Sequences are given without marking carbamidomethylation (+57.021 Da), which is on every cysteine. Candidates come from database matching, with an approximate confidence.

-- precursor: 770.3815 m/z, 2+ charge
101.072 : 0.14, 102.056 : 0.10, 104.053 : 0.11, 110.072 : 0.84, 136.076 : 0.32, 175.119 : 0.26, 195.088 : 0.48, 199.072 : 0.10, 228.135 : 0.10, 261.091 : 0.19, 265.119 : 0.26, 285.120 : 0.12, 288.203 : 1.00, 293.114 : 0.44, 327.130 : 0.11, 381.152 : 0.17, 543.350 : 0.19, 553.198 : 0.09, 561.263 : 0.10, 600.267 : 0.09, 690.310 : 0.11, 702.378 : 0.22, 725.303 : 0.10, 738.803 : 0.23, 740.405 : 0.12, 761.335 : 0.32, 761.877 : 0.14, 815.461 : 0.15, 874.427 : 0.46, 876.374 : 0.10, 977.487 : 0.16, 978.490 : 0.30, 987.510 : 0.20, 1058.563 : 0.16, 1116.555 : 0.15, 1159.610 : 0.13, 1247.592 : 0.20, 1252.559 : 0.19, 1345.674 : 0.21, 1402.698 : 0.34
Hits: {"HGGETGWIGLQ[+0.9840]DLR": "95%"}
Modified residues: deamidation on Q11 | Formula: C67H102N20O22 | Share of listed intensity explained: 47% | Cleavages seen: 8 of 13 | Protein: Uncharacterized protein LOC116293127 (LOC116293127, A0A6P8HN24) | Residues: 720-733 | Order not fixed by the main ion series: G3-E4, G6-W7, G9-D12
Explained peaks:
* 288.203 = y2
* 110.072 = H immonium
* 195.088 = b2
* 1402.698 = y13
* 175.119 = y1
* 702.378 = y6
* 1345.674 = y12
* 1252.559 = b12
* 381.152 = b4
* 1058.563 = y9
* 815.461 = y7
* 1159.610 = y10
* 102.056 = E immonium
* 725.303 = b7

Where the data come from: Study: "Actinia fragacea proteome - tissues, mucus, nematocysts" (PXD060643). Species of origin: Actinia fragacea. Sample conditions: extract: SDT buffer protein extract, trypsin digest. Digest: trypsin. Measured on Q Exactive HF (HCD).